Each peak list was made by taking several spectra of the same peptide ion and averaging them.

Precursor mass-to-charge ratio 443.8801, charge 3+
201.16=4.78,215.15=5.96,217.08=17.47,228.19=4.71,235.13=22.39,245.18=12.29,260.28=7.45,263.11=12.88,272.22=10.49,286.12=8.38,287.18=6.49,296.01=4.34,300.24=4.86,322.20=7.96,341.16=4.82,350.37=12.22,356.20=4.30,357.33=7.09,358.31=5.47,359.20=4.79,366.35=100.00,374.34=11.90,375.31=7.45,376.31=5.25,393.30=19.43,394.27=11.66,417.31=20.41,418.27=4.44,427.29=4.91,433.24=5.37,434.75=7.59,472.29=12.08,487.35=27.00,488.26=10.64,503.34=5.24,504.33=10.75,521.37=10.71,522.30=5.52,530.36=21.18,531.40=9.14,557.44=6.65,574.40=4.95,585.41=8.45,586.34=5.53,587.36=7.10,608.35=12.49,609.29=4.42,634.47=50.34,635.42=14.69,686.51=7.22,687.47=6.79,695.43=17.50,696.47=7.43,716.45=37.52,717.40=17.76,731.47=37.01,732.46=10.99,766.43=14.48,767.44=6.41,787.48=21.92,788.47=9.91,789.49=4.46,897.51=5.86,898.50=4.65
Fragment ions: 322.20 -> y2 +FR, 393.30 -> y3 +A, 521.37 -> y4 +Q, 608.35 -> y5 +S, 695.43 -> y6 +S, 766.43 -> y7 +A, 897.51 -> y8 +M, 286.12 -> b3 +AVD, 433.24 -> b4 +F, 503.34 -> y4-H2O, 504.33 -> y4-NH3, 609.29 -> y5 isotope, 696.47 -> y6 isotope, 767.44 -> y7 isotope
Best candidate: AVDFMASSQAFR
Confidence: confident, 99%
Close rivals: none in contention
Modified residues: none
Elemental formula: C58H88N16O18S
Intensity explained: 17%
Backbone bonds with an ion: 8 of 11
Protein match: Uncharacterized protein YibT (yibT, Q2M7R5)
Residues the ladder does not order: A1-D3, F11-R12

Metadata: In terms of species, the sample is from Escherichia coli. Fragmented using HCD. Fragments were measured at unit resolution, so match them within 0.5 m/z.